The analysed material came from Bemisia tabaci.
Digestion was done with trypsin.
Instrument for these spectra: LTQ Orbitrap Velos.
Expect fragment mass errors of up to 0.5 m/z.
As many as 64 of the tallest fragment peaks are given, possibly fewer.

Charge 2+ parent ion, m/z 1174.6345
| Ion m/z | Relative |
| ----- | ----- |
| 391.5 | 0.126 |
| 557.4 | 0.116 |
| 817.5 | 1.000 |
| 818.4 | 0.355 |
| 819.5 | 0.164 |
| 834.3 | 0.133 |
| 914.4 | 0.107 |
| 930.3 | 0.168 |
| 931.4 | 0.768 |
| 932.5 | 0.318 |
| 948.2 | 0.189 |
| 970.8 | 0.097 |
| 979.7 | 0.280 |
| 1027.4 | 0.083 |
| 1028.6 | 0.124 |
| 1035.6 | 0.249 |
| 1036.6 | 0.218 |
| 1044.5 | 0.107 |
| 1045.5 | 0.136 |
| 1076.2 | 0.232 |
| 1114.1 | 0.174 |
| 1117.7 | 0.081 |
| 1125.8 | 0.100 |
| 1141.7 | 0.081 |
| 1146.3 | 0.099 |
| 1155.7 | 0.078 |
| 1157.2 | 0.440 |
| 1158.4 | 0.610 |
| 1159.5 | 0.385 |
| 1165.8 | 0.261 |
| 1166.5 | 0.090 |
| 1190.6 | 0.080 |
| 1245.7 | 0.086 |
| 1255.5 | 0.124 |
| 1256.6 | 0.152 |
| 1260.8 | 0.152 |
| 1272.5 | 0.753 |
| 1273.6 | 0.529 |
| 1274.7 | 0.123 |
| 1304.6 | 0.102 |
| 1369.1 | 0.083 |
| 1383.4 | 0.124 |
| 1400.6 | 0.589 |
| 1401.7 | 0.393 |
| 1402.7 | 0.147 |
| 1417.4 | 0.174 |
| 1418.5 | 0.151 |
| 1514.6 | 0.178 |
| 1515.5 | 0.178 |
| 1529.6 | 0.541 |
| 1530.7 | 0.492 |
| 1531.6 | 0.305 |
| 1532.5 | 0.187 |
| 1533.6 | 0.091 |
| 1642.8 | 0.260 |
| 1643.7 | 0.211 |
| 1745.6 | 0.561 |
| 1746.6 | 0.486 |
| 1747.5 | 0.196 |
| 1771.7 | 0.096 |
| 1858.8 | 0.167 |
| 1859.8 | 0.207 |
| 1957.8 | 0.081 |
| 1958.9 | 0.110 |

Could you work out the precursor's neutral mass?
Computed: 2347.254 Da. Method: (m/z − 1.00728) × 2.

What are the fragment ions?
mz,ion
557.4,y5
817.5,y7 +PY
931.4,y8 +N
1044.5,y9 +I
1158.4,y10 +N
1272.5,y11 +N
1400.6,y12 +K
1529.6,y13 +E
1642.8,y14 +L
1771.7,y15 +E
1858.8,y16 +S
1957.8,y17 +V
979.7,y17++
1117.7,y19++ +YI
948.2,b8
1076.2,b9 +K
914.4,y8-NH3
1027.4,y9-NH3
1255.5,y11-NH3
930.3,b8-H2O
1514.6,b13-NH3
1165.8,precursor-H2O++
818.4,y7 13C
932.5,y8 13C
1159.5,y10 13C
1273.6,y11 13C
1401.7,y12 13C
1515.5,b13-NH3 13C
1530.7,y13 13C
1643.7,y14 13C
1859.8,y16 13C
1958.9,y17 13C

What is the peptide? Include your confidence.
{"NYIVSELEKNNINPYGVILR": 0.99}

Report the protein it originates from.
Uncharacterized protein (BEMITA_LOCUS6239, A0A9P0F3Z8), residues 213 to 232 (shared; other genes: 1).

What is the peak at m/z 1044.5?
The ion at m/z 1044.5 is y9, corresponding to the last 9 residues (INPYGVILR), charge 1+.

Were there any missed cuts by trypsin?
Number missed: 1, directly after K9.

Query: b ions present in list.
b8 and b9.